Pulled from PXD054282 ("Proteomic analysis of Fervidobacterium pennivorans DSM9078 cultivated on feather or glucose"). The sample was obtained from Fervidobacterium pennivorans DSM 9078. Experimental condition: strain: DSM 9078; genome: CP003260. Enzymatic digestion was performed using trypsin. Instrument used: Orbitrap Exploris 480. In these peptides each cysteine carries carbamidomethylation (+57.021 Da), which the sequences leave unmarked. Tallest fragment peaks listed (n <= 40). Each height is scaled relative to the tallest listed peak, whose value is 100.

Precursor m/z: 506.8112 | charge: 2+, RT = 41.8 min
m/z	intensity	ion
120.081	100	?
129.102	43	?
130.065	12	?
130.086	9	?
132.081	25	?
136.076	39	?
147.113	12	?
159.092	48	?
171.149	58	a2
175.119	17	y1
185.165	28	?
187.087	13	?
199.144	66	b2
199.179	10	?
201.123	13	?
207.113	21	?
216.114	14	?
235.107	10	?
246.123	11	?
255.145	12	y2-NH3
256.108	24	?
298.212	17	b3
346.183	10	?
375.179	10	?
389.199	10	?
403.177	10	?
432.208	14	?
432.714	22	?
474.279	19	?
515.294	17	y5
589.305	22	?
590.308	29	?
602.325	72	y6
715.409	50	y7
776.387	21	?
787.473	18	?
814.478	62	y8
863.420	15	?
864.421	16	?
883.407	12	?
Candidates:
- VVVISGSVPR: 99%
Mods: none | Elemental formula: C45H81N13O13 | Calculated monoisotopic mass: 1011.6077 Da | Explained intensity: 36% | Cleavages seen: 5 of 9 | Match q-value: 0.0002 | Precursor neutral mass: 1011.608 Da